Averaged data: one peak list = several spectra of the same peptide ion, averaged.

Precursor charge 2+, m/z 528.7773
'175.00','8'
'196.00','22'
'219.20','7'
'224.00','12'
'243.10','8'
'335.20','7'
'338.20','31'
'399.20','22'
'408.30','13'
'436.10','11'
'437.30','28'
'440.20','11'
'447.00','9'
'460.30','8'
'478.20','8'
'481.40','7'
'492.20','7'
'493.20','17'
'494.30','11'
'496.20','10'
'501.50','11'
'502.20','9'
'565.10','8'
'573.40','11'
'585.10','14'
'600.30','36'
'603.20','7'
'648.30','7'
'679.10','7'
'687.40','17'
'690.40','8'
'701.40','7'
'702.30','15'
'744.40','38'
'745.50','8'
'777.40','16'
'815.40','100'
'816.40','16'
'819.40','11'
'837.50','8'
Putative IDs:
* QIAGSYVYR (near certain, 99%)
Mods: none
Calculated mass: 1055.5400 Da
Intensity explained: 56%
Cleavages seen: 7 of 8
Source protein: Probable secretory pathway GDP dissociation inhibitor 1 (gdi1, Q10305)
Residues: 103-111
Organism: Schizosaccharomyces pombe
Assignments: 175.00 -> y1, 335.20 -> y5-H2O^2+, 338.20 -> y2, 408.30 -> y7^2+, 437.30 -> y3, 440.20 -> b5-NH3, 600.30 -> y4, 603.20 -> b6-NH3, 687.40 -> y5, 701.40 -> b7-H2O, 702.30 -> b7-NH3, 744.40 -> y6, 745.50 -> y6 isotope, 815.40 -> y7, 816.40 -> y7 isotope

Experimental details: Sample origin: Schizosaccharomyces pombe. The data were collected using CID fragmentation. Fragment tolerance: 0.5 m/z.